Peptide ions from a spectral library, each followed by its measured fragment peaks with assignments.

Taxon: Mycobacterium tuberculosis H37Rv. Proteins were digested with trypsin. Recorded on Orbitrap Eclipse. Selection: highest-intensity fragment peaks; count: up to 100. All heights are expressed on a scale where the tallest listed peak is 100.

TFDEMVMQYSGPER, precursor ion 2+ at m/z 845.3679
110.0712 19
113.0596 5
113.9265 4
119.0492 13
120.0808 10 imm(F)
127.0392 7
129.1017 11
133.0646 100
136.0761 6 imm(Y)
147.1119 6
159.1134 6
162.5311 4
175.1191 25 y1
181.6551 10
181.6709 7
183.1495 8
185.0926 6
187.1079 8
210.6332 5
212.1033 8
215.1402 7
221.1286 29 a2
226.1186 13
232.1443 11
237.1240 7
242.1511 6
245.0770 9
249.1237 8 b2
260.1401 8
266.1132 7 internal GPE-18
284.1259 9 internal GPE
301.1871 9
325.1899 13
337.0594 7
347.2021 9
350.1820 6
364.1514 15 b3
376.1171 8 internal DEM
378.1792 10
387.1973 8
393.7220 6
401.2133 10 y3
425.5647 7
458.2359 11 y4
493.1930 13 b4
545.2692 16 y5
564.2427 9
619.3331 6
632.3896 7
640.2252 8
706.9016 11
708.3334 20 y6
751.3629 8
813.4115 12
836.4449 68
864.4401 8
900.5186 26
967.4287 67 y8
978.4437 9
1066.5054 40 y9
1088.5980 26
1124.5051 7
1175.5375 7
1197.5421 21 y10
1254.5568 7
1311.5936 19
1326.6022 10
1412.7841 16
1413.8125 10
1429.7045 8
1441.6085 14 y12
Certainty: firm

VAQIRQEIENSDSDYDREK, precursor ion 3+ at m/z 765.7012
110.0709 20
136.0755 10 imm(Y)
143.1179 24 a2
171.1128 20 b2
175.1192 10
181.6620 16
202.0832 7 internal NS
209.1032 11
209.1402 7
237.1348 12
246.1563 17
249.1231 11
277.1190 23
299.1720 15 b3
322.1873 6
355.6792 19 y5^2+
375.2000 13
394.1726 7
399.2347 9
413.2367 25 b7^2+
432.2580 38 y3
455.7795 10
456.7093 24 y7^2+
485.2533 12
513.2474 17
514.2277 14 y8^2+
527.2927 9 internal IRQE
543.2859 7
547.2882 15 y4
557.7407 17 y9^2+
568.3564 11 b5
578.2769 71
582.2581 10
584.2844 13
614.7621 10 y10^2+
627.3536 6
627.8093 26
655.3528 13
656.3466 8
684.3542 11
692.3345 10
709.3430 7
710.3503 44 y5
712.3407 7
718.3422 10
726.3928 17
733.0162 11
748.3480 8
757.3577 10
759.6988 8 p-18^3+
760.0280 20 p-17^3+
784.3123 9
797.4689 14 a7
819.3902 24
825.4591 80 b7
894.4039 7 y7-18
895.3876 9 y7-17
897.4829 8
912.4119 73 y7
929.4413 9
930.4251 12
938.5469 43 b8
942.4335 11 y15^2+
947.4471 42
968.5270 14
989.9598 6 y16-18^2+
990.4536 17 y16-17^2+
998.9620 18 y16^2+
1000.4553 7
1009.4207 10 y8-18
1018.4857 100
1027.4396 45 y8
1039.5920 13 a9
1045.4767 6
1045.9728 11
1054.4891 19 y17-17^2+
1055.4773 7
1060.9921 6
1062.9976 17 y17^2+
1063.5012 24 y17^2+ iso1
1067.5883 57 b9
1069.5776 8
1085.5630 8
1090.0126 21 y18-17^2+
1096.4534 9 y9-18
1098.5156 35 y18^2+
1114.4685 42 y9
1155.5486 29
1181.6250 13 b10
1211.4938 13 y10-17
1212.4789 9
1213.5676 7
1228.5128 37 y10
1230.5028 7
1268.6250 7
1269.6614 11
1270.6555 12
1340.5444 9 y11-17
1357.5642 15 y11
1368.5148 7
Certainty: firm

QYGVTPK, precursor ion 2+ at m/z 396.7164
110.0710 6
112.0867 2
115.0867 5
116.0706 3
120.0807 9
127.0867 6
129.0659 2
129.0922 3
129.1020 45 y1-18
130.0860 13 y1-17
131.0811 2
136.0646 3
136.0756 45 imm(Y)
136.0877 3
141.0658 10
141.1024 2
143.1179 3
147.1128 25 y1
153.0660 5
155.0812 6
157.1344 3
158.0923 5
159.0762 6
167.0928 2
171.1129 6
175.1190 26
181.6548 6
182.1292 3
183.1129 7
192.1026 3
198.0887 2
199.1076 5
199.1820 3
201.1230 4
202.0865 12
209.1294 2
219.1131 6
226.1552 21 y2-18
227.1382 4 y2-17
233.1283 4
237.1235 4
242.1487 3 y5-18^2+
244.1660 100 y2
244.1950 3
246.1240 34
247.1082 67
247.1515 3
258.1473 6 internal GVT
264.1350 10 a2
274.1200 15 b2-18
275.1035 12 b2-17
286.1515 2
290.1466 5
291.6556 4
301.1880 16
303.1792 5
303.2154 3
327.2036 5 y3-18
331.1412 18 b3-18
336.1617 2
345.2146 44 y3
355.2115 7
359.2413 4
363.6810 3
365.6988 4
370.7315 3
372.1949 28
375.1927 3
378.7029 3
387.2069 3
387.7121 15 p-18^2+
388.7066 4
400.7034 5
402.2140 17
403.1998 8
406.2506 4
430.2107 21 b4-18
431.2074 5
435.1984 5
483.2915 6 y5-18
485.2862 4
487.2323 10
500.3033 7
501.3057 41 y5
503.2899 6
511.2406 4
513.2481 29
517.2754 3
529.3088 6
531.2603 9 b5-18
532.2509 3
537.2463 5
548.2830 4
561.2687 2
614.3263 5
630.3581 4
637.3225 4
664.3610 6 y6
678.3273 4
689.3584 9
Certainty: firm

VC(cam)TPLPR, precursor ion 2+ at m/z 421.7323
110.0713 5
115.0865 9
117.1025 12
120.0811 6
128.1064 4
129.1022 14
130.0860 8
136.0757 12
141.1018 5
143.1180 8
144.0661 4
147.0450 5
147.1130 12
157.1336 31
158.0922 9 y1-17
169.0971 4
171.0765 6
171.1122 3
173.1287 100
173.1460 3
175.1192 35 y1
181.0975 5
181.1346 3
181.6525 4
181.6689 4
183.1504 3
185.1289 22
196.1445 6
197.1285 5
201.1236 22
211.1441 4
212.1398 5
215.1383 5
223.1081 10
226.1189 7
232.1113 5 a2
234.0927 5
237.1237 12
241.6585 14 y4^2+
243.0798 8
246.1224 3
255.1455 23 y2-17
260.1071 12 b2
262.1411 9
270.1451 9
272.1715 21 y2
283.1769 9 y5-18^2+
286.1497 4
289.1170 4
294.1454 6
303.1790 5
308.1664 3
312.6782 4
316.1513 44
317.6868 4
321.1916 15
330.1666 6
331.1651 4
340.1997 4
354.1770 5
359.2076 5
375.2255 8
383.2050 9
385.2563 6 y3
386.2210 5
400.2316 30
402.2502 5
416.2658 8
456.2570 5
479.2008 3
482.3101 75 y4
500.2772 3
501.3159 3
502.2608 4
513.3161 19
519.2703 4
527.2972 4
538.2890 4
539.3317 22
541.3417 5
544.3218 15
556.2871 4
559.3575 16
566.3356 4 y5-17
569.3441 4
572.3229 3
576.2944 5
577.2935 7
581.2575 4
583.3582 50 y5
593.4873 3
599.3159 3
602.3644 9
624.3461 10
627.3349 5
634.3689 5
641.3748 30
642.3627 53
674.3853 25
743.3906 23 y6
Certainty: firm

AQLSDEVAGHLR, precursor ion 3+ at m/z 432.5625
110.0709 13 imm(H)
120.0804 9
125.1071 3
129.1018 9
130.0858 3
133.0640 3
136.0753 12
144.8788 2
147.1132 3
155.0814 3
155.1173 4
157.0608 6
158.0918 4 y1-17
166.0496 13
169.1337 7
172.1079 4 a2
173.1281 17 internal LS-28
175.0706 6 internal SD-28
175.1056 3
175.1187 31 y1
181.6522 5
181.6678 5
183.0760 24 b2-17
183.1128 6 internal LS-18
185.0551 4 internal SD-18
185.1648 8
195.0875 5 internal GH
197.1285 14
200.1024 26 b2
201.1233 20 internal LS
203.0660 19 internal SD
208.9530 7
210.9507 7
213.1588 5
217.0828 5 internal DE-28
229.1194 3 internal EV
233.1312 10 y4-17^2+
241.6452 5 y4^2+
245.0762 17 internal DE
249.1587 3
251.1027 16
261.1261 3
266.1254 8 internal AGH
277.1624 9 y5^2+
279.0975 5
288.2027 12 y2
290.1522 3
298.1394 11 internal LSD-18
312.1562 4
316.1511 10 internal LSD
326.6979 6 y6^2+
332.1091 24 internal SDE
332.7108 4
358.2102 6
364.7091 6
371.2404 8
375.2360 7
379.2092 6 internal AGHL
381.1735 3
382.2151 6
391.7268 3
401.2372 6
408.2356 4 y3-17
425.2603 9 y3
427.1838 5
435.2364 5
445.1963 4 internal LSDE
448.7329 4 y8^2+
465.2575 3 y4-17
470.3099 4
474.3028 15
482.2841 44 y4
484.3277 7
485.3240 9
492.7501 5
534.3126 6
536.2924 9 y5-17
541.3466 14
548.3308 4
549.3226 5
553.3220 100 y5
587.3883 18
599.3508 13
600.3555 18
604.3007 4 y11-17^2+
605.3446 9
652.3901 39 y6
654.4139 6
663.3546 3
664.3583 12
665.3486 6
686.3848 17
687.3856 27
728.4108 8
750.3749 5
751.3822 16
764.4233 5
781.4314 24 y7
896.4587 22 y8
983.4943 21 y9
Certainty: firm